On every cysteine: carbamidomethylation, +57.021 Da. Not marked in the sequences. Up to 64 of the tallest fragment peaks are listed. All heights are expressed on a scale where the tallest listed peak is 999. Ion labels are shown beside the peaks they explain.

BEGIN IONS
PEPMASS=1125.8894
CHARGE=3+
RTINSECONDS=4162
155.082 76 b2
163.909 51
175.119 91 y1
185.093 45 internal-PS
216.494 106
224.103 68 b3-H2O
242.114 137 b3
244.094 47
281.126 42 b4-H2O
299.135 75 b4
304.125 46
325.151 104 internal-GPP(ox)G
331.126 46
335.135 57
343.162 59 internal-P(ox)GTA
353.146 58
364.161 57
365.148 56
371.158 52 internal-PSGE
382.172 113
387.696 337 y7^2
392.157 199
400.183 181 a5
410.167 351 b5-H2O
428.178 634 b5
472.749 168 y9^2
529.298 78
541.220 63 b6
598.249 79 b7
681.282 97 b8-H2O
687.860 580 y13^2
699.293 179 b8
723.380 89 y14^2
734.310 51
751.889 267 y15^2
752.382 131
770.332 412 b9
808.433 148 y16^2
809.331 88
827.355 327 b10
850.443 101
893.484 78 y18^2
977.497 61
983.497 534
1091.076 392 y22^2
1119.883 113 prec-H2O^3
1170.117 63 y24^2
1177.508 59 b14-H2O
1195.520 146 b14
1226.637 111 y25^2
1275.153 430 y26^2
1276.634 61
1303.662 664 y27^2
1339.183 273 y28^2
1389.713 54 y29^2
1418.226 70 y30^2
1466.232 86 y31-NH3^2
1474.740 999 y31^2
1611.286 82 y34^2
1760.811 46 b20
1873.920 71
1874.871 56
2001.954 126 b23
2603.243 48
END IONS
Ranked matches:
1. GPSGEP(ox)GTAGPP(ox)GTP(ox)GPQGLLGAP(ox)GFLGLP(ox)GSRGER: 70%
2. other: 30%
Observed mass: 3374.646 Da

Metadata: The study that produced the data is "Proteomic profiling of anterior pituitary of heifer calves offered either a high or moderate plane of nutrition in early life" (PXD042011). The biological material was derived from Bos taurus. Sample details: material: anterior pituitary; time: 21 weeks of age. Protease used: trypsin. Precursors were fragmented using HCD; instrument: Q Exactive HF.